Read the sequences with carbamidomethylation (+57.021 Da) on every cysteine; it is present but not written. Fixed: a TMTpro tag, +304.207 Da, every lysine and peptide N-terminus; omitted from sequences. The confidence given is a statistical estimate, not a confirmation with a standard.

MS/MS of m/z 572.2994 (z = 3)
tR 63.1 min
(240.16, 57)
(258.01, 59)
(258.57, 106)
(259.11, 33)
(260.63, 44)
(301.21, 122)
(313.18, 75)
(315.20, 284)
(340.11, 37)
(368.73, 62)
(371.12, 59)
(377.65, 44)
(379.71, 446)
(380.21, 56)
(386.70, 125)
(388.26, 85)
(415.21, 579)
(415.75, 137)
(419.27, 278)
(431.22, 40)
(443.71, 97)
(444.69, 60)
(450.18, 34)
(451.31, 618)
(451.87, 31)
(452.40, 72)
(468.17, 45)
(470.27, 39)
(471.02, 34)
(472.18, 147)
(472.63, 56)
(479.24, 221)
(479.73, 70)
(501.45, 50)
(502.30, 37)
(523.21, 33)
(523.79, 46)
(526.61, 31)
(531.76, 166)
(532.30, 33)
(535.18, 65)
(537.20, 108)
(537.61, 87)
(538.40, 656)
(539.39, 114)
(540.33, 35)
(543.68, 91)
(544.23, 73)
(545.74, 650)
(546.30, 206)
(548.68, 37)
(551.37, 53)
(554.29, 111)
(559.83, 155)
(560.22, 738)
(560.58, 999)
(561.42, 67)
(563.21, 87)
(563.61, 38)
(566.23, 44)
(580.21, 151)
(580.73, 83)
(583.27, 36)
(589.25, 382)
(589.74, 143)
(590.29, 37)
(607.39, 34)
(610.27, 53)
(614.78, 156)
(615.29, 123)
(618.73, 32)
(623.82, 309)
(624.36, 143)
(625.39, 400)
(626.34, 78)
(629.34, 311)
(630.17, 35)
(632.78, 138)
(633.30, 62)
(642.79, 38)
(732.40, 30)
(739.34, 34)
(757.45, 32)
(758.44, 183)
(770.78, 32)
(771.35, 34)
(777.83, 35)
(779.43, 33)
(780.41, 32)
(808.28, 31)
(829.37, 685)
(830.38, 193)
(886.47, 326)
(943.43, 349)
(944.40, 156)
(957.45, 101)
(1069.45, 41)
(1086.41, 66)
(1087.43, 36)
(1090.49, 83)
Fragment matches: [(829.37, "y6+"), (415.21, "y6++"), (379.71, "b4++"), (886.47, "b5+"), (629.34, "b3+"), (315.20, "b3++"), (419.27, "b1+"), (479.24, "y7++"), (830.38, "y6+ M+1"), (758.44, "b4+"), (957.45, "y7+"), (443.71, "b5++"), (543.68, "y8++"), (1086.41, "y8+"), (431.22, "y3+"), (642.79, "b8++"), (1087.43, "y8+ M+1"), (630.17, "b3+ M+1"), (732.40, "y5+")]
Likeliest peptide: NPLEQPDWQQR (confidence 98%)
Modified residues: only the fixed ones; Precursor mass error: +0.3 ppm; Explained intensity: 28%; Backbone bonds with an ion: 6 of 10; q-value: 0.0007; Source protein: Triacylglycerol lipase (KY5_4623c, A0A291QD68); Protein positions: 301-311

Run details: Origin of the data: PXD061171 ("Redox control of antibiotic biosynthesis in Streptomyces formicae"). The sample originates from Streptomyces formicae. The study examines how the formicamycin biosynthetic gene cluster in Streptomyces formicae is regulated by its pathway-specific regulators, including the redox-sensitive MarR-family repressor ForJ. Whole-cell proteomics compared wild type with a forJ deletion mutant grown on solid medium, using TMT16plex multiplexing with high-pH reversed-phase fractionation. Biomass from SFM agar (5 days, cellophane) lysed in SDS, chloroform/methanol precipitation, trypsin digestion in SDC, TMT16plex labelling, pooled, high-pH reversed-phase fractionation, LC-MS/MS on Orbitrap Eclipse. Sample conditions: material: whole-cell biomass; medium: SFM agar; time: 5 days growth. Enzyme used for proteolysis: trypsin. Note that the data were acquired on Orbitrap Eclipse with CID fragmentation. Fragment m/z values are accurate only to about 0.5.